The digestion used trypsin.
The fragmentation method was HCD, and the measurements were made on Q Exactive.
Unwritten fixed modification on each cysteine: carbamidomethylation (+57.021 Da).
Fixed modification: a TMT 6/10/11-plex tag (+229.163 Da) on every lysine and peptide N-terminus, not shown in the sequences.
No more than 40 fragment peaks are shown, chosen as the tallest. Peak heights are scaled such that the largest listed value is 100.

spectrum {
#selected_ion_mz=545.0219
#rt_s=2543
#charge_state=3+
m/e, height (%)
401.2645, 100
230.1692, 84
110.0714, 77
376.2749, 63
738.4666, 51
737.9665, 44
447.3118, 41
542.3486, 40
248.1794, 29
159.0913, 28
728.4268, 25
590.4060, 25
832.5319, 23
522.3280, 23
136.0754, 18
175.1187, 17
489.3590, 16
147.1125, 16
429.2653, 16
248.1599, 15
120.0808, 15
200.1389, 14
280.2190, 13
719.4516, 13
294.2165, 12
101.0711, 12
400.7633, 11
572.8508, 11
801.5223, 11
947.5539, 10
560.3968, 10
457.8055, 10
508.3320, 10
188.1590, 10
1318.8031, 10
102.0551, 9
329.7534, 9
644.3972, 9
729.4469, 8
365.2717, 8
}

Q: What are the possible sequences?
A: KVDLETLK, near certain, 99%

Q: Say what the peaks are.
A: 102.0551 Imm-E; 230.1692 whole tag; 294.2165 b1^2; 376.2749 y1; 401.2645 b3^2; 457.8055 b4^2; 489.3590 y2; 522.3280 b5^2; 572.8508 b6^2; 590.4060 y3; 719.4516 y4; 801.5223 b3; 832.5319 y5; 947.5539 y6